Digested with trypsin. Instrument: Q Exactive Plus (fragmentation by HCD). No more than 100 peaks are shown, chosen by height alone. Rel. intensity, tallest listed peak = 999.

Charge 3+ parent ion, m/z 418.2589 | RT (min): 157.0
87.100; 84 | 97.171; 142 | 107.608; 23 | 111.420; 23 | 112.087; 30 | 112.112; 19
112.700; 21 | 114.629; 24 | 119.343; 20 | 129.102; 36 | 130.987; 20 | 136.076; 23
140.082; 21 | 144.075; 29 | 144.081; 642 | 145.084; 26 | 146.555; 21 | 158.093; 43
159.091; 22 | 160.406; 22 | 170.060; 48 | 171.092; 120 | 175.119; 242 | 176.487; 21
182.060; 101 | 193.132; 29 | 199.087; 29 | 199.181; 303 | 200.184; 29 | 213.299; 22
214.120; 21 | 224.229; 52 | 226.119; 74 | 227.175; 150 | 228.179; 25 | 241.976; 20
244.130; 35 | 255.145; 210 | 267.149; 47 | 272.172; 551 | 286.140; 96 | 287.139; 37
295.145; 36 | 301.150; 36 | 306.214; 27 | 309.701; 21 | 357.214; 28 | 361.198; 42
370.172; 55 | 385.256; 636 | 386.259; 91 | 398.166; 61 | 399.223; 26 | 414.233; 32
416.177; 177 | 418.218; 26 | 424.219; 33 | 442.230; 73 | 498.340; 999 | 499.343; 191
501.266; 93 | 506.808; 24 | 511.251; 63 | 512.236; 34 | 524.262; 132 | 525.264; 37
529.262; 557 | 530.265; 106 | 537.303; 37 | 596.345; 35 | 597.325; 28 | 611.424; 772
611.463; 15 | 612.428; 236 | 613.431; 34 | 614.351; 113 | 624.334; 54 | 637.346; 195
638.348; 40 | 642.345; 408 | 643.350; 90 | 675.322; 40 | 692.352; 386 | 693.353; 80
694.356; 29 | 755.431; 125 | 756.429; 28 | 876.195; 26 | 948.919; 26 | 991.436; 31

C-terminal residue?
Arginine (R).

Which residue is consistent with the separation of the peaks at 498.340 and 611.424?
The interval measures 113.084 and matches leucine or isoleucine (L/I), residue mass 113.084.

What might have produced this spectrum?
DKGDLILIIPR (confidence 99%)

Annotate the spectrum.
immonium R-NH3 (112.087), y1-NH3+ (158.093), y1+ (175.119), y3++ (193.132), int(LI-CO) (199.181), int(LI-CO) iso1 (200.184), b2-H2O+ (226.119), int(LI) (227.175), int(LI) iso1 (228.179), b2+ (244.130), y2-NH3+ (255.145), y2+ (272.172), int(GDL) (286.140), b3+ (301.150), y5++ (306.214), y3+ (385.256), y3+ iso1 (386.259), b4-H2O+ (398.166), int(GDLI) (399.223), int(KGDL) (414.233), b4+ (416.177), y4+ (498.340), y4+ iso1 (499.343), a5+ (501.266), b5-H2O+ (511.251), b5-NH3+ (512.236), b5+ (529.262), b5+ iso1 (530.265), y5+ (611.424), y5+ iso1 (612.428), y5+ iso2 (613.431), a6+ (614.351), b6-H2O+ (624.334), b6+ (642.345), b6+ iso1 (643.350), b7+ (755.431), b7+ iso1 (756.429)